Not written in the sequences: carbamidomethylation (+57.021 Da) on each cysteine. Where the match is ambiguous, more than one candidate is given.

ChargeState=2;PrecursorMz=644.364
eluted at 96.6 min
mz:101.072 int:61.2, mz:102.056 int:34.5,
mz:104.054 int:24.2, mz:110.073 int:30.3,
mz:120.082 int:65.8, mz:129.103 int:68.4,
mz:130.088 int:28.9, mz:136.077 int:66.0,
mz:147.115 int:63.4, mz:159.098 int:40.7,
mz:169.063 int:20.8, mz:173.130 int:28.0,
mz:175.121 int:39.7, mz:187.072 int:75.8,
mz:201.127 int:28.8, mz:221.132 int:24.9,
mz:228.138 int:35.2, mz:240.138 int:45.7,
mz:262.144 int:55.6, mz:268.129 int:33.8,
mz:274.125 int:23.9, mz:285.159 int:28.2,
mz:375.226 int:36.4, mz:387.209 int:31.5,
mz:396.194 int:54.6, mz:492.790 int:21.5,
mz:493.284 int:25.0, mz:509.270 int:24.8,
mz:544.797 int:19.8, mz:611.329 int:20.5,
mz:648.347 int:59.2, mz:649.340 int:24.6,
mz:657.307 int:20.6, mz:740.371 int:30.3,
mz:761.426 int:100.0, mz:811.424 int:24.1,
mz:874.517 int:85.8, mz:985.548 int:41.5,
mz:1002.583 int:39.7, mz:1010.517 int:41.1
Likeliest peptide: EGVQLLCLIDK, probability 99%
Modified residues: only the fixed ones; Elemental formula: C56H98N14O18S; Share of listed intensity explained: 65%; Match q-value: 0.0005; Source protein: WD repeat-containing protein 11 (WDR11, Q9BZH6); Position in protein: 1065-1075; Taxon: Homo sapiens; Neutral mass: 1286.713 Da; Peptide ends: one end was not made by the enzyme
Interpreted peaks: y1 at 147.115, y2 at 262.144, y3 at 375.226, y5 at 648.347, y6 at 761.426, y7 at 874.517, y8 at 1002.583, b2 at 187.072, y1-H2O at 129.103, y1-NH3 at 130.088, y8-NH3 at 985.548, y8-H2O++ at 492.790, y8-NH3++ at 493.284, b2-H2O at 169.063, b3-H2O at 268.129, b4-H2O at 396.194, b5-H2O at 509.270, a1 at 102.056, internal VQ at 228.138, internal LC at 274.125, internal GVQ at 285.159, internal LLC at 387.209, imm. Q at 101.072

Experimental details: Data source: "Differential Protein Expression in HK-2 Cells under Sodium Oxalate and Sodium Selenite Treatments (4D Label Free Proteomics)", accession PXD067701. Sample organism: Homo sapiens. Conditions of this sample: strain: HK-2; material: cells. The proteins had been digested by trypsin. Instrument: Q Exactive; fragmentation: HCD.